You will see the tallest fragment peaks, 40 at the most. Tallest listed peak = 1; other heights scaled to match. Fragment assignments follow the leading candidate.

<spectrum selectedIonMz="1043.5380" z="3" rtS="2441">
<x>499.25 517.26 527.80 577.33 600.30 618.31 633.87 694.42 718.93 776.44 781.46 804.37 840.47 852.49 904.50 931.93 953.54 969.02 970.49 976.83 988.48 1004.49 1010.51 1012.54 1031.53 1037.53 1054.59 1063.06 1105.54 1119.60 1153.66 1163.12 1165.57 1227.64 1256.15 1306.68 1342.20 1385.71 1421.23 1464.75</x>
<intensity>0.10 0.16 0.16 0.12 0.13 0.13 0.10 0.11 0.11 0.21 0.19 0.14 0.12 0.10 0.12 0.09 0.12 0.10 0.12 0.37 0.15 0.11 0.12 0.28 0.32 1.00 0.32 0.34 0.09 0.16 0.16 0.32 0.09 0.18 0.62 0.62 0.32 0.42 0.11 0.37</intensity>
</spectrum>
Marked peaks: {"1037.53": "prec-H2O(3+)", "1306.68": "y25(2+)", "1256.15": "y24(2+)", "1385.71": "y27(2+)", "1464.75": "y29(2+)", "976.83": "y29(3+)", "1063.06": "y20(2+)", "1163.12": "y22(2+)", "1054.59": "y10", "1342.20": "y26(2+)", "1012.54": "y19(2+)", "776.44": "y15(2+)", "781.46": "y7", "1227.64": "y23(2+)", "517.26": "b6", "1119.60": "y21(2+)", "527.80": "y10(2+)", "1153.66": "y11", "804.37": "b9", "618.31": "b7", "600.30": "b7-H2O", "953.54": "y9", "1010.51": "y30(3+)", "577.33": "y11(2+)", "904.50": "y17(2+)", "840.47": "y16(2+)", "694.42": "y6", "718.93": "y14(2+)", "1004.49": "b11", "1421.23": "y28(2+)", "499.25": "b6-H2O", "633.87": "y12(2+)", "852.49": "y8", "969.02": "y18(2+)", "1105.54": "b12"}
Leading candidate: VTSASATGESLTSEQQN[Deamidated]GLLVTTASPHSLLK
Confidence: very high, 98%
Modified residues: deamidation on N17
Precursor mass error: +1.2 ppm
Explained intensity: 91%
Bonds covered: 24 of 30

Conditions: Species sampled: Arabidopsis thaliana. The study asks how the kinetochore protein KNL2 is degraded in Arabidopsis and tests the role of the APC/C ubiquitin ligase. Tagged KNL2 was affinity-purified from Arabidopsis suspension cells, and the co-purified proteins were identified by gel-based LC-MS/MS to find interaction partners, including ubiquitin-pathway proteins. Sample conditions: extract: IgG bead affinity purification, in-gel tryptic digest. The sample was digested using trypsin. Spectra from maXis.